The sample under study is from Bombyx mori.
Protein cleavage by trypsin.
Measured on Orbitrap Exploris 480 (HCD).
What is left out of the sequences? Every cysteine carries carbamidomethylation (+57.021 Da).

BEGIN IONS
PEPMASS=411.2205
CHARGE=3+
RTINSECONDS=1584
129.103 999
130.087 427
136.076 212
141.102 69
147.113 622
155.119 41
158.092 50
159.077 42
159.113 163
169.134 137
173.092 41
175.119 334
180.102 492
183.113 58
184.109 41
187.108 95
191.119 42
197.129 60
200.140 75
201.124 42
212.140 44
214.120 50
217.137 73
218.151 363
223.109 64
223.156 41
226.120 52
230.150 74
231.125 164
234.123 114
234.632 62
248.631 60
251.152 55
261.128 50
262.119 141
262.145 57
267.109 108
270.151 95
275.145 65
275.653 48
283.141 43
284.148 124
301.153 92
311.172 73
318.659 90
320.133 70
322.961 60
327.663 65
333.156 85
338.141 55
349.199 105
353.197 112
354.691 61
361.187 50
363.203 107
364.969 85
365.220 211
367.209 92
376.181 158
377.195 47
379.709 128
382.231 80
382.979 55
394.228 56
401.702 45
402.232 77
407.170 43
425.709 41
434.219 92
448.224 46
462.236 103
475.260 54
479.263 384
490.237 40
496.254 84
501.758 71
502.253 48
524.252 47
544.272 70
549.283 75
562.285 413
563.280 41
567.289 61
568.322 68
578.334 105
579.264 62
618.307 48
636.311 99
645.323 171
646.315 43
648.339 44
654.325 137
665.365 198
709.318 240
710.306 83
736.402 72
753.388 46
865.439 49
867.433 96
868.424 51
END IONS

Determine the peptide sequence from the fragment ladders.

Precursor m/z 411.2205 at 3+ works out to 1230.640 Da neutral mass.

y-ion ladder, read starting at the C-terminus, from H2O plus a proton (19.018):
y1 147.113: +128.095 = K
y2 218.151: +71.038 = A
y3 365.220: +147.069 = F
y4 479.263: +114.043 = N
y5 578.334: +99.071 = V
y6 665.365: +87.031 = S
y7 736.402: +71.037 = A
y8 865.439: +129.037 = E
Subtracting the last y ion from MH+: 366.21 = an unassigned stretch

In the b series, reading runs from the N-terminus and begins at a proton (1.007):
b2 230.150: +229.143 = maybe K + T; order not shown
b3 367.209: +137.059 = H
b4 496.254: +129.045 = E
b5 567.289: +71.035 = A
b6 654.325: +87.036 = S
b7 753.388: +99.063 = V
b8 867.433: +114.045 = N
What is left from the last b ion to MH+ less water: 346.20 = an unassigned stretch

Together the steps give (229.143 Da)HEASVNFAK, with each open stretch written as its mass.

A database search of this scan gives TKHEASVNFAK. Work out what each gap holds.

The gap of 229.143 is TK, calculated 229.143.
The whole peptide comes to 1230.636 Da, against 1230.640 measured.

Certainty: 0.99
What each peak is:
mz,ion
129.10,y_1-H2O
130.09,y_1-NH3
147.11,y_1
183.11,y_3 2+
184.11,b_3 2+
200.14,y_2-H2O
201.12,y_2-NH3
212.14,b_2-H2O
218.15,y_2
230.15,b_2
248.63,b_4 2+
275.15,b_5-H2O 2+
283.14,internal SVN-H2O
284.15,b_5 2+
301.15,internal SVN
318.66,b_6-H2O 2+
327.66,b_6 2+
333.16,internal NFA
349.20,b_3-H2O
361.19,internal VNF
365.22,y_3
367.21,b_3
377.20,b_7 2+
425.71,b_8-NH3 2+
434.22,b_8 2+
462.24,y_4-NH3
479.26,y_4
496.25,b_4
501.76,y_9 2+
549.28,b_5-H2O
567.29,b_5
578.33,y_5
636.31,b_6-H2O
648.34,y_6-NH3
654.33,b_6
665.37,y_6
736.40,y_7
753.39,b_7
865.44,y_8
867.43,b_8